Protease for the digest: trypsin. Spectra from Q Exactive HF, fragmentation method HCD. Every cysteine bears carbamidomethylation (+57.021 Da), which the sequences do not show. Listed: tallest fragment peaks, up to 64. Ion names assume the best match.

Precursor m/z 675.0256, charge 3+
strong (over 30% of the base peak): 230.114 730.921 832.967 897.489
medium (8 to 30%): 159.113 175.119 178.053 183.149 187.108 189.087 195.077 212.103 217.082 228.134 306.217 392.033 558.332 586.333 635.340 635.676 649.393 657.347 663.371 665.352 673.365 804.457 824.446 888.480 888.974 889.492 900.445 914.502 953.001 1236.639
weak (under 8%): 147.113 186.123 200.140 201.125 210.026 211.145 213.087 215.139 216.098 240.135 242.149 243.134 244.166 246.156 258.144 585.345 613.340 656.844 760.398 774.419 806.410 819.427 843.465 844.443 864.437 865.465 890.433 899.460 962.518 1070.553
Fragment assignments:
- 175.119: y1 +R
- 246.156: y2 +A
- 558.332: y5 +QAI
- 673.365: y6 +D
- 843.465: y8 +GL
- 914.502: y9 +A
- 585.345: y11++ +VR
- 649.393: y12++ +K
- 730.921: y13++ +Y
- 804.457: y14++ +F
- 832.967: y15++ +G
- 897.489: y16++ +E
- 230.114: b2 +TQ
- 824.446: y15-NH3++
- 888.480: y16-H2O++
- 888.974: y16-NH3++
- 953.001: y17-NH3++
- 212.103: b2-H2O
- 213.087: b2-NH3
- 242.149: internal-AGL
Putative IDs:
1. TQEGFYKVRAGLDQAIAR (firm)
Theoretical neutral mass: 2022.0647 Da
Error: -4.8 ppm
Explained intensity: 56%
Bonds covered: 12 of 17
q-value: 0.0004
Precursor neutral mass: 2022.055 Da
Order not fixed by the main ion series: T1-Q2, V8-R9, G11-L12, Q14-I16